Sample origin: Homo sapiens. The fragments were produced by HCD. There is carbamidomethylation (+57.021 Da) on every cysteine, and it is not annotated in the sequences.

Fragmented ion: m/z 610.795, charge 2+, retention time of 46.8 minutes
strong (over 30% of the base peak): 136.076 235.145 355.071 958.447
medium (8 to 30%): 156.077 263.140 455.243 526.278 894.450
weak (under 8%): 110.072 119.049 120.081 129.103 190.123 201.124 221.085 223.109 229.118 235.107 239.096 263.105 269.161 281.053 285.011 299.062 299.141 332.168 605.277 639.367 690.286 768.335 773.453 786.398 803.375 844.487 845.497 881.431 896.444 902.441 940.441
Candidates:
- YVGDM(ox)LAWLH: 99%
Mods: oxidation on M5
Molecular formula: C57H81N13O15S
Calculated mass: 1219.5696 Da
Explained intensity: 67%
Cleavages seen: 7 of 9
Species: Homo sapiens
Fragment assignments: 235.145 -> a2, 958.447 -> y8, 136.076 -> imm Y, 263.140 -> b2, 156.077 -> y1, 455.243 -> y3, 894.450 -> y8-CH4SO, 526.278 -> y4, 269.161 -> y2, 110.072 -> imm H, 639.367 -> y5, 786.398 -> y6, 940.441 -> y8-H2O